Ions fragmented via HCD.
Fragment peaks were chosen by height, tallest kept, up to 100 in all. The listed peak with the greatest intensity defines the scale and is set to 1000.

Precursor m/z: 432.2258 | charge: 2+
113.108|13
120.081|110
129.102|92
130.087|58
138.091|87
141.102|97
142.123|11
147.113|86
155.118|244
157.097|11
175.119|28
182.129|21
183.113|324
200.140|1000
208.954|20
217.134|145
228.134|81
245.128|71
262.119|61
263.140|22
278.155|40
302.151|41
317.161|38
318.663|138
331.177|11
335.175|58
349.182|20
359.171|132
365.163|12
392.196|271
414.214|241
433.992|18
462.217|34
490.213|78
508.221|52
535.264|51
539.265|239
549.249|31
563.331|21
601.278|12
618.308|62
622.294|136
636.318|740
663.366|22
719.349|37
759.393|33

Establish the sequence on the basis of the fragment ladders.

The precursor ion (m/z 432.2258, charge 2+) has a neutral mass of 862.437 Da.

Take water plus a proton (19.018) as the start and read the y series from the C-terminus:
y1 147.113: +128.095 = K
y2 278.155: +131.042 = M
y3 335.175: +57.020 = G
y4 392.196: +57.021 = G
y5 539.265: +147.069 = F
y6 636.318: +97.053 = P
Taking the last y ion from MH+ leaves 227.13 = a gap that fits A + R, or L/I + N, or Q + V (order open)

Combined: (227.13 Da)PFGGMK. These steps give only the mass of each gap.

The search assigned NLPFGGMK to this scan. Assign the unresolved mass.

Gap 227.13 -> NL (227.127)
The whole peptide comes to 862.437 Da, against 862.437 measured.

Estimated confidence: firm
Assigned peaks: imm(F) (120.081), y1-H2O (129.102), y1-NH3 (130.087), y1 (147.113), a2 (200.140), int. PF-CO (217.134), b2 (228.134), int. PF (245.128), int. FGG (262.119), y2 (278.155), int. PFG (302.151), y6^2 (318.663), y3 (335.175), int. PFGG (359.171), y4 (392.196), int. PFGGM (490.213), y5 (539.265), y6 (636.318)